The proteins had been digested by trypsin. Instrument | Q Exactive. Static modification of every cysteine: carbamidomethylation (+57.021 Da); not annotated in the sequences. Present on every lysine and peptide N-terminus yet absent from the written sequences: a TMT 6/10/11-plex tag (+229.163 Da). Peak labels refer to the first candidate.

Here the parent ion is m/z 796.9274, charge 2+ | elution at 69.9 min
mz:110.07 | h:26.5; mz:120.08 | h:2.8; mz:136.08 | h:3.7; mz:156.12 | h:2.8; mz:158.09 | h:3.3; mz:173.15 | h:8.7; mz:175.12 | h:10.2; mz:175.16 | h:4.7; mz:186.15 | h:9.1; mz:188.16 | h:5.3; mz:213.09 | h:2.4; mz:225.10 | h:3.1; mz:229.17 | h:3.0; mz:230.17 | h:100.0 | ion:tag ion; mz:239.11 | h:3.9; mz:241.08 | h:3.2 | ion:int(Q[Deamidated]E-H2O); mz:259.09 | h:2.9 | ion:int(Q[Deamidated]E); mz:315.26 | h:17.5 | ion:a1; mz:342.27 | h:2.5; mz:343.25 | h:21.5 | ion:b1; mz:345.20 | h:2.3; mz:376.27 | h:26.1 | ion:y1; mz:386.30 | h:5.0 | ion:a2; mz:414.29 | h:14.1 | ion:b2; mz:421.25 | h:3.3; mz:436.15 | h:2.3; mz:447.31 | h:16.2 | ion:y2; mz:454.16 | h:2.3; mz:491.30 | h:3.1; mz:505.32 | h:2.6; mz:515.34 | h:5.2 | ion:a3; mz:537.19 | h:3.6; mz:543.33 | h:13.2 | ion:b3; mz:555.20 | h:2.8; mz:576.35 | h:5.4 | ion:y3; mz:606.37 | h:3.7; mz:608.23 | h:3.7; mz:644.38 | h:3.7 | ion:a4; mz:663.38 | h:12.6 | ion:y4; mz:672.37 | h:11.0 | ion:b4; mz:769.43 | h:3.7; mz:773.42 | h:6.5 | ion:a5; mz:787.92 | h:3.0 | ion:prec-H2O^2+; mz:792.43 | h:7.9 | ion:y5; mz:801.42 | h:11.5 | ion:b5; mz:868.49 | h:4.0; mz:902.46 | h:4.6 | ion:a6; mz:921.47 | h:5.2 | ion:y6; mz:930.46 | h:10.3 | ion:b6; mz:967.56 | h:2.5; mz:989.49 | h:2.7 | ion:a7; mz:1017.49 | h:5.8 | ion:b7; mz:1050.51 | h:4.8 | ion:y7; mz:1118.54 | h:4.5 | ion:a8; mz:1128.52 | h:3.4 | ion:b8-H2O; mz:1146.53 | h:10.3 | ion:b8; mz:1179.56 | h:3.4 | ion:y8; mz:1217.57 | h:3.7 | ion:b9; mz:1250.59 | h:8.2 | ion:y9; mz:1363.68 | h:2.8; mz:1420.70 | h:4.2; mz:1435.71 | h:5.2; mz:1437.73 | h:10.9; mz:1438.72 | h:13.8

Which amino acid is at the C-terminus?
Lysine [K].

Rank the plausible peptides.
LAQ[Deamidated]EEESEAK [99%]

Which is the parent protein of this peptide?
Pescadillo homolog (PES1, O00541), residues 524 to 533.

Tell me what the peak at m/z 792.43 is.
That peak, m/z 792.43, is y5: the last 5 residues (ESEAK), charge 1+.

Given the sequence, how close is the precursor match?
Calculated m/z 796.9246 implies an error of +3.5 ppm.